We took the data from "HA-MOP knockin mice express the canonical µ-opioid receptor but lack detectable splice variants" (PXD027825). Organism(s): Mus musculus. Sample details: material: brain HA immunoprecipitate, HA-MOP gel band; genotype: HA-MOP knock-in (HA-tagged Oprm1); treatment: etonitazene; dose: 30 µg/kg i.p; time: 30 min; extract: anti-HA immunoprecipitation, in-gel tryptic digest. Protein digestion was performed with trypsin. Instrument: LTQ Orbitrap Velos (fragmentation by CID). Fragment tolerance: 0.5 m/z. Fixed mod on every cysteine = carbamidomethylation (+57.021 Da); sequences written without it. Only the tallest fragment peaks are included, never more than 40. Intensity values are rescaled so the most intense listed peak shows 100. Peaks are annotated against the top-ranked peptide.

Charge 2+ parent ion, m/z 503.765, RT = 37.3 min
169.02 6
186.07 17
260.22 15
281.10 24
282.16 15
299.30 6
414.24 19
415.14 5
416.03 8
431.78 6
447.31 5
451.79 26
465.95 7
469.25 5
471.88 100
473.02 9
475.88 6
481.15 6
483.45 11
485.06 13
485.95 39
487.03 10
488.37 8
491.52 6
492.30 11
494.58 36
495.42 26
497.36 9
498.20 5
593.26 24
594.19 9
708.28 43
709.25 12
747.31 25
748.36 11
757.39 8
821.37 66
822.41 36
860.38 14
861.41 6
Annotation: 260.22 y2, 593.26 y5, 708.28 y6, 821.37 y7, 186.07 b2, 299.30 b3, 414.24 b4, 747.31 b7, 860.38 b8, 169.02 b2-NH3, 281.10 b3-H2O, 494.58 parent-H2O^2, 415.14 b4+i, 594.19 y5+i, 709.25 y6+i, 748.36 b7+i, 822.41 y7+i, 861.41 b8+i
Top hit: GKLDGM(ox)ELK
Estimated confidence: 0.99
Chemical formula: C42H75N11O15S
Monoisotopic mass: 1005.5165 Da
Share of listed intensity explained: 52%
Protein: Leucine zipper putative tumor suppressor 1 (Lzts1, P60853)
Residues: 422-430
Observed mass: 1005.515 Da